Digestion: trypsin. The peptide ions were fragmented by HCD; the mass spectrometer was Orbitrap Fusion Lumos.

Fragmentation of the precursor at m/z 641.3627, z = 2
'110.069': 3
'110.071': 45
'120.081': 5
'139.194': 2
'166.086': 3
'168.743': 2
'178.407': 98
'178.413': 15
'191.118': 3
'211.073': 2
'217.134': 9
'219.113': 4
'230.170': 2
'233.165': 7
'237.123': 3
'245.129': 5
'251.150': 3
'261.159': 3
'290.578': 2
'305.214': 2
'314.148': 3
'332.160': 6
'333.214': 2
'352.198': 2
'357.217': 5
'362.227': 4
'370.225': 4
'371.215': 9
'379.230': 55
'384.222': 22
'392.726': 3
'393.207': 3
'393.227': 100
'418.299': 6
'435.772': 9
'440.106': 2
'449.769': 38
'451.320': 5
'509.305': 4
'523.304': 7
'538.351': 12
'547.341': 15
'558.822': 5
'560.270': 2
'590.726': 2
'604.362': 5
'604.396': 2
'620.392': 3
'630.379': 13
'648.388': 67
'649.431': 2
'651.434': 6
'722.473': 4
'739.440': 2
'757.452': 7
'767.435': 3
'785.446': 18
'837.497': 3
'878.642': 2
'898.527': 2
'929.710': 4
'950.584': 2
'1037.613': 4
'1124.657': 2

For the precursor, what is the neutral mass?
The calculation (m/z − 1.00728) × 2 returns 1280.711 Da.

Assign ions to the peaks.
y(1): 166.086
y(2): 237.123
b(1): 418.299
b(2): 547.341
b(3): 648.388
b(4): 785.446
b(4)^2+: 393.227
b(5): 898.527
b(5)^2+: 449.769
b(6)^2+: 523.304
b(7)^2+: 558.822
y(2)-18: 219.113
b(3)-18: 630.379
b(4)-18: 767.435
b(4)-18^2+: 384.222
a(3): 620.392
a(4): 757.452
internal LF-28: 233.165
internal HL: 251.150
internal LF: 261.159
internal THL: 352.198
immonium H: 110.071
immonium F: 120.081
cleaved tag: 305.214

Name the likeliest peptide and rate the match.
[+304.2071]-IETHLFAF
Probability correct: 99%

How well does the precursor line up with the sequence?
Error +1.5 ppm vs. calculated m/z 641.3618.

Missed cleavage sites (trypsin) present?
Count: 0.

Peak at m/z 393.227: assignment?
m/z 393.227 is b(4)^2+: the first 4 residues (IETH), charge 2+.